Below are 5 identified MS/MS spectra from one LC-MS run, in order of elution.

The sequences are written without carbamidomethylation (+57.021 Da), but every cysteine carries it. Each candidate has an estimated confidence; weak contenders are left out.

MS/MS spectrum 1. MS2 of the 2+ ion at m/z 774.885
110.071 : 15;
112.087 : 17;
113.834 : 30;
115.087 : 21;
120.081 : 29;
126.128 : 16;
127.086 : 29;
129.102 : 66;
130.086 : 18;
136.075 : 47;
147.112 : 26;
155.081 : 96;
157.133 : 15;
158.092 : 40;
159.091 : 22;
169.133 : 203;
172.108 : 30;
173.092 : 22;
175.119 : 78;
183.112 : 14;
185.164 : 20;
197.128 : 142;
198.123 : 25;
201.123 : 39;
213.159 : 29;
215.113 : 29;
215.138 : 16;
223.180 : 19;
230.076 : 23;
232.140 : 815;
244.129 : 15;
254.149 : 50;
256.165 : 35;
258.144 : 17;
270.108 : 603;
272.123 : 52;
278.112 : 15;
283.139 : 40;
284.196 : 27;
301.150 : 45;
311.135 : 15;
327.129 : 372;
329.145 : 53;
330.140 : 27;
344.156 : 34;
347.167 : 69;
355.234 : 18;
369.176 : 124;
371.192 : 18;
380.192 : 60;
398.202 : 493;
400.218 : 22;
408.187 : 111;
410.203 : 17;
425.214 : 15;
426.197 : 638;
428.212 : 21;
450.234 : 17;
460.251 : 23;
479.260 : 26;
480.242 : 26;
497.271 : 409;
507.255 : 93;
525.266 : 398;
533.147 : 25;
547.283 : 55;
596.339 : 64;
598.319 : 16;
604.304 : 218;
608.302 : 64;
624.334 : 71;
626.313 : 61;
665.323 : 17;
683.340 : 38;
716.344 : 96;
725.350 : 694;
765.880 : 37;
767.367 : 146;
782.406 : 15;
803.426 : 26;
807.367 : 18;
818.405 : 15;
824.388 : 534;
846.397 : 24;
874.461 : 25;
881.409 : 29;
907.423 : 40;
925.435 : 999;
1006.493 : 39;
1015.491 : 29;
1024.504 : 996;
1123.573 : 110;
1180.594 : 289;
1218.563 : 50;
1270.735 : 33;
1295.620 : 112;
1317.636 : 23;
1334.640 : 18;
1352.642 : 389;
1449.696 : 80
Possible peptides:
1. VPGDGVVTGYGSIDGR - 99%
What each peak is: 175.119 -> y1; 232.140 -> y2; 347.167 -> y3; 460.251 -> y4; 547.283 -> y5; 604.304 -> y6; 767.367 -> y7; 824.388 -> y8; 925.435 -> y9; 1024.504 -> y10; 1123.573 -> y11; 1180.594 -> y12; 1295.620 -> y13; 1352.642 -> y14; 1449.696 -> y15; 725.350 -> y15++; 197.128 -> b2; 254.149 -> b3; 369.176 -> b4; 426.197 -> b5; 525.266 -> b6; 624.334 -> b7; 782.406 -> b9; 1317.636 -> b14; 158.092 -> y1-NH3; 215.113 -> y2-NH3; 330.140 -> y3-NH3; 807.367 -> y8-NH3; 907.423 -> y9-H2O; 1006.493 -> y10-H2O; 1334.640 -> y14-H2O; 716.344 -> y15-H2O++; 408.187 -> b5-H2O; 507.255 -> b6-H2O; 169.133 -> a2; 398.202 -> a5; 497.271 -> a6; 596.339 -> a7; 765.880 -> p-H2O++; 127.086 -> int PG-CO; 155.081 -> int PG; 183.112 -> int VT-H2O; 201.123 -> int VT; 230.076 -> int GDG; 256.165 -> int GVV; 258.144 -> int VTG; 270.108 -> int PGD; 272.123 -> int DGV; 278.112 -> int GYG; 327.129 -> int PGDG; 329.145 -> int GDGV; 371.192 -> int DGVV; 112.087 -> immonium R-NH3; 136.075 -> immonium Y

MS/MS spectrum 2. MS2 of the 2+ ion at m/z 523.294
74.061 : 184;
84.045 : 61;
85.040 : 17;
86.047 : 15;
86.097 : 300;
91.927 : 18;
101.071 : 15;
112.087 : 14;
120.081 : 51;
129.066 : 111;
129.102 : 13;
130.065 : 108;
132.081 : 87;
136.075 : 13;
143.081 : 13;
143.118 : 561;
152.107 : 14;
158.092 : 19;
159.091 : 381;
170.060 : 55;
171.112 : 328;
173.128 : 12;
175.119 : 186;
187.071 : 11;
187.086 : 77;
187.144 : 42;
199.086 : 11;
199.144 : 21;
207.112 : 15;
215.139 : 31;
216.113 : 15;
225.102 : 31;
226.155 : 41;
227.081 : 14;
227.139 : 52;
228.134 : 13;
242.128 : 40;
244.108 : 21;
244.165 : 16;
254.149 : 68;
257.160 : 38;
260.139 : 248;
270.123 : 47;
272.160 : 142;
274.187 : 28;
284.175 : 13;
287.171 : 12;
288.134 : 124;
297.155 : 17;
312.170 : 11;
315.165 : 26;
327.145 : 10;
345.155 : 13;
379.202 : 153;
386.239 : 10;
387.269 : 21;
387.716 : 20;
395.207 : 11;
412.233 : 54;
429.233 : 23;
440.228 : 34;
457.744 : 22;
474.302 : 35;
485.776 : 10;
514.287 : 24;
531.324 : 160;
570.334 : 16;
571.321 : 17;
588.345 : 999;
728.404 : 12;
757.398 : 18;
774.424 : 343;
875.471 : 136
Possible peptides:
1. GLTWGGSLVR - 99%
What each peak is: 175.119 -> y1; 274.187 -> y2; 387.269 -> y3; 474.302 -> y4; 531.324 -> y5; 588.345 -> y6; 774.424 -> y7; 387.716 -> y7++; 875.471 -> y8; 171.112 -> b2; 272.160 -> b3; 158.092 -> y1-NH3; 257.160 -> y2-NH3; 570.334 -> y6-H2O; 571.321 -> y6-NH3; 757.398 -> y7-NH3; 379.202 -> y7-NH3++; 429.233 -> y8-H2O++; 485.776 -> y9-H2O++; 254.149 -> b3-H2O; 440.228 -> b4-H2O; 143.118 -> a2; 244.165 -> a3; 514.287 -> p-H2O++; 187.144 -> int LT-CO; 215.139 -> int LT; 216.113 -> int WG-CO; 244.108 -> int WG; 260.139 -> int TW-CO; 270.123 -> int TW-H2O; 288.134 -> int TW; 315.165 -> int GGSL; 327.145 -> int TWG-H2O; 345.155 -> int TWG; 74.061 -> immonium T; 86.097 -> immonium L/I; 112.087 -> immonium R-NH3; 159.091 -> immonium W

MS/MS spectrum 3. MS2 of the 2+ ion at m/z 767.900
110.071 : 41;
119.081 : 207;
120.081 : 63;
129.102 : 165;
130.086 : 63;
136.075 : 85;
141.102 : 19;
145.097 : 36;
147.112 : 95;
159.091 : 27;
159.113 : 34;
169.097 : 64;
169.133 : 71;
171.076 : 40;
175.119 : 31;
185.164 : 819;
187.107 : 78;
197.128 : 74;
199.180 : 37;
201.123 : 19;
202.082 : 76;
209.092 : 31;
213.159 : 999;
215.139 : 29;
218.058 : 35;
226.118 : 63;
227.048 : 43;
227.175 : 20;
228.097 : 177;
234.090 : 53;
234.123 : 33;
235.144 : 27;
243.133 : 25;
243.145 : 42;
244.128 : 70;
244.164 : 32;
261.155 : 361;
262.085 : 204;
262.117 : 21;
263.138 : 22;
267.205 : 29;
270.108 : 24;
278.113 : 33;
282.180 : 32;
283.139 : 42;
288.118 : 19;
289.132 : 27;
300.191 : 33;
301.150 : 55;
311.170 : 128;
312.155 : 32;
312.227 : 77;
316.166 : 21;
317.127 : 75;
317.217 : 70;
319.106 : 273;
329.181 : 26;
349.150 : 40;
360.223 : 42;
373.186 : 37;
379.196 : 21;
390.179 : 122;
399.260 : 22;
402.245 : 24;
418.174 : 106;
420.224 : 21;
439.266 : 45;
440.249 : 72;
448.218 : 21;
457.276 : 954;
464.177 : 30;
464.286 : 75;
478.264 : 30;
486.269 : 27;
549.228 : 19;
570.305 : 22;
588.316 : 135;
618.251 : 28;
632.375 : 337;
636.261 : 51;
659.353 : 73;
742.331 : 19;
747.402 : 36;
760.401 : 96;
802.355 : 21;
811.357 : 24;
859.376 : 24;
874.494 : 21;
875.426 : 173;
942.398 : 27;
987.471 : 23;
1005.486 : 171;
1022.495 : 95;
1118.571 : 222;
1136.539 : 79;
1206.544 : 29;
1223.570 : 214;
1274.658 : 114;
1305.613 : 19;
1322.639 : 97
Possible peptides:
1. VLVSNFDTAMPVNK - 99%
What each peak is: 147.112 -> y1; 261.155 -> y2; 360.223 -> y3; 457.276 -> y4; 588.316 -> y5; 659.353 -> y6; 760.401 -> y7; 875.426 -> y8; 1022.495 -> y9; 1136.539 -> y10; 1223.570 -> y11; 1322.639 -> y12; 213.159 -> b2; 312.227 -> b3; 399.260 -> b4; 129.102 -> y1-H2O; 130.086 -> y1-NH3; 243.145 -> y2-H2O; 244.128 -> y2-NH3; 439.266 -> y4-H2O; 440.249 -> y4-NH3; 1206.544 -> y11-NH3; 1305.613 -> y12-NH3; 185.164 -> a2; 159.113 -> int VS-CO; 169.097 -> int VS-H2O; 169.133 -> int PV-CO; 187.107 -> int VS; 197.128 -> int PV; 202.082 -> int SN; 234.123 -> int NF-CO; 262.117 -> int NF; 270.108 -> int DTA-H2O; 282.180 -> int LVS-H2O; 283.139 -> int VSN-H2O; 288.118 -> int DTA; 300.191 -> int LVS; 301.150 -> int VSN; 311.170 -> int PVN; 349.150 -> int SNF; 448.218 -> int VSNF; 464.177 -> int SNFD; 120.081 -> immonium F

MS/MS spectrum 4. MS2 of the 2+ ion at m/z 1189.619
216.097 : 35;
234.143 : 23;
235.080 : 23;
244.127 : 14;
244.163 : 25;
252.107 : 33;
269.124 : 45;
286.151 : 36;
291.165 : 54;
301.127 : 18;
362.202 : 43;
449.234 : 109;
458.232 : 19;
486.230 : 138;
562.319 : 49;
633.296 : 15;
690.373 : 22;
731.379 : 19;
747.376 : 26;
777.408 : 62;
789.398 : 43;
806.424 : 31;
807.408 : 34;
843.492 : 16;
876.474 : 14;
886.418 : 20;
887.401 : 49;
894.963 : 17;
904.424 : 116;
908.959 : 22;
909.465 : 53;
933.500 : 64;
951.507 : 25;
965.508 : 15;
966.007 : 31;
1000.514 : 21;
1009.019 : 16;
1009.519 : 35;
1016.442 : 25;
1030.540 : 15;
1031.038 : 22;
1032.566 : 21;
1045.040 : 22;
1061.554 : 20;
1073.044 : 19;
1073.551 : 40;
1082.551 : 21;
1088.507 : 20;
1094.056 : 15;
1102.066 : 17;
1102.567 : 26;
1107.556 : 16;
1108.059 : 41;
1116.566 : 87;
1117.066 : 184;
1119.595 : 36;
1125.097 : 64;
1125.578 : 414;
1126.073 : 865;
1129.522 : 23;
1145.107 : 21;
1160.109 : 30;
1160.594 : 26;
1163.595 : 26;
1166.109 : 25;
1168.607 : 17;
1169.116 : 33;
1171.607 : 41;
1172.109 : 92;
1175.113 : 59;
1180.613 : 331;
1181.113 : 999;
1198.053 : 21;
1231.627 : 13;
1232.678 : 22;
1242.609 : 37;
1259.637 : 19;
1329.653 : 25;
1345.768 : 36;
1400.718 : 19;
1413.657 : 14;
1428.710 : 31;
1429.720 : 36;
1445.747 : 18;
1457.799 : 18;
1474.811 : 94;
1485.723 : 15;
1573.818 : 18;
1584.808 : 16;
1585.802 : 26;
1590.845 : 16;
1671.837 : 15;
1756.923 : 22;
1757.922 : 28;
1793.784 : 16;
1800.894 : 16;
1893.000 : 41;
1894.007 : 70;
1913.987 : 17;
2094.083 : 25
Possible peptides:
1. ERAEFRDELLSVGVSQISAGSK - 99%
What each peak is: 234.143 -> y2; 291.165 -> y3; 362.202 -> y4; 449.234 -> y5; 562.319 -> y6; 690.373 -> y7; 777.408 -> y8; 876.474 -> y9; 933.500 -> y10; 1032.566 -> y11; 1119.595 -> y12; 1232.678 -> y13; 1345.768 -> y14; 1474.811 -> y15; 1893.000 -> y18; 1125.097 -> y21++; 286.151 -> b2; 486.230 -> b4; 633.296 -> b5; 789.398 -> b6; 904.424 -> b7; 1259.637 -> b10; 1445.747 -> b12; 908.959 -> b16++; 965.508 -> b17++; 1009.019 -> b18++; 1073.044 -> b20++; 1116.566 -> b21++; 1102.567 -> y12-NH3; 269.124 -> b2-NH3; 886.418 -> b7-H2O; 887.401 -> b7-NH3; 1016.442 -> b8-NH3; 1129.522 -> b9-NH3; 1242.609 -> b10-NH3; 1329.653 -> b11-NH3; 1428.710 -> b12-NH3; 1485.723 -> b13-NH3; 1584.808 -> b14-NH3; 1671.837 -> b15-NH3; 1000.514 -> b18-NH3++; 1107.556 -> b21-H2O++; 1108.059 -> b21-NH3++; 458.232 -> a4; 1180.613 -> p-H2O++; 1181.113 -> p-NH3++; 216.097 -> int SQ; 244.127 -> int SVG; 966.007 -> b17++ 13C; 1009.519 -> b18++ 13C; 1073.551 -> b20++ 13C; 1117.066 -> b21++ 13C; 1429.720 -> b12-NH3 13C; 1585.802 -> b14-NH3 13C; 1894.007 -> y18 13C

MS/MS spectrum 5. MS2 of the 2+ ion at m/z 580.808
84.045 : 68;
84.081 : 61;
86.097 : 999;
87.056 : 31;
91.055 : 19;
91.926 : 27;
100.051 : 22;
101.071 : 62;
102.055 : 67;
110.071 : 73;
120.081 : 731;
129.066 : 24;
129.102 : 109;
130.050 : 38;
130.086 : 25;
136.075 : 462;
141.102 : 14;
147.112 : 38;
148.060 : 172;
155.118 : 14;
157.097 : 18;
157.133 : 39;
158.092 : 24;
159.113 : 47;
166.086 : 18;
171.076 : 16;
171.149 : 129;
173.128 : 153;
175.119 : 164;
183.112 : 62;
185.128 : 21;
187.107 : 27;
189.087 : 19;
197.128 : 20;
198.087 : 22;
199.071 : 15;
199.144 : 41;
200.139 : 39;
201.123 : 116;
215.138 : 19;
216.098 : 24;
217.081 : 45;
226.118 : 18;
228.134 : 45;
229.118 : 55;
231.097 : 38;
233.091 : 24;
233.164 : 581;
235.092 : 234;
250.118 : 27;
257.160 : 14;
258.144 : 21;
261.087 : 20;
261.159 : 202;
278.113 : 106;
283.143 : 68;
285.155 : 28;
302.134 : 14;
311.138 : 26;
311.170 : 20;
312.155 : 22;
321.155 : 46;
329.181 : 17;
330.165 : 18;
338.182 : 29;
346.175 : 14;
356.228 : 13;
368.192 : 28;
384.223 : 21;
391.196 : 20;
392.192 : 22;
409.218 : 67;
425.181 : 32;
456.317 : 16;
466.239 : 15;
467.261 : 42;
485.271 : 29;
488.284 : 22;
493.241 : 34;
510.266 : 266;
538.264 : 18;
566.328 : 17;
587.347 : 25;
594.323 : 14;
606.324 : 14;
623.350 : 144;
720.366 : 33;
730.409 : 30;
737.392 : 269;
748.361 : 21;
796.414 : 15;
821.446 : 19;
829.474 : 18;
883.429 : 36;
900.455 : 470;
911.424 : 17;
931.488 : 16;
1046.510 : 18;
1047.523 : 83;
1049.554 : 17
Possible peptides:
1. LFYNITAYR - 99%
What each peak is: 175.119 -> y1; 338.182 -> y2; 409.218 -> y3; 510.266 -> y4; 623.350 -> y5; 737.392 -> y6; 900.455 -> y7; 1047.523 -> y8; 261.159 -> b2; 538.264 -> b4; 158.092 -> y1-NH3; 321.155 -> y2-NH3; 392.192 -> y3-NH3; 493.241 -> y4-NH3; 606.324 -> y5-NH3; 720.366 -> y6-NH3; 883.429 -> y7-NH3; 233.164 -> a2; 197.128 -> int IT-H2O; 200.139 -> int NI-CO; 215.138 -> int IT; 228.134 -> int NI; 250.118 -> int YN-CO; 278.113 -> int YN; 283.143 -> int FY-CO; 311.138 -> int FY; 311.170 -> int NIT-H2O; 329.181 -> int NIT; 391.196 -> int YNI; 425.181 -> int FYN; 86.097 -> immonium L/I; 87.056 -> immonium N; 120.081 -> immonium F; 136.075 -> immonium Y

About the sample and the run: The sample: organism: SEM1b microbial consortium (Ruminiclostridium thermocellum, Coprothermobacter proteolyticus, Methanothermobacter thermautotrophicus and others); material: cells from culture; medium: spruce cellulose medium; time: 18 h. Enzymatic digestion was performed using trypsin. Fragment spectra were generated by HCD and measured on Q Exactive.